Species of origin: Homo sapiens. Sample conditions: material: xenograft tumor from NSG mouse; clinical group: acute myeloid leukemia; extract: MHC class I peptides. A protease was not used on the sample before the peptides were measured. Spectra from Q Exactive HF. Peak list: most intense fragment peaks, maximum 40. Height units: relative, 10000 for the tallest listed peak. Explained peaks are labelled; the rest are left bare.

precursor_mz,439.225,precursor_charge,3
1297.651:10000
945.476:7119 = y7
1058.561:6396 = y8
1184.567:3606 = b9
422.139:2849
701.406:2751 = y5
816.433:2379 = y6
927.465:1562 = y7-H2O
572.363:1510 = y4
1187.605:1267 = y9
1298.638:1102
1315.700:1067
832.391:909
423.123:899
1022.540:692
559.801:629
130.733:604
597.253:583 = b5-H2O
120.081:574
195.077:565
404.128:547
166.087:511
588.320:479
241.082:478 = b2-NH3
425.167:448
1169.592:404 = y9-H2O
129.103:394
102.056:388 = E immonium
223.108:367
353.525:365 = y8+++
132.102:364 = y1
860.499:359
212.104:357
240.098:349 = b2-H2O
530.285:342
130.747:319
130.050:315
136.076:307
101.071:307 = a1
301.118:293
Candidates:
1. QELEDEQRRL 99%
Matched intensity: 54% | Protein: Phosphatidylinositol 4,5-bisphosphate 3-kinase catalytic subunit delta isoform (PIK3CD, O00329) | Order not fixed by the main ion series: Q7-R9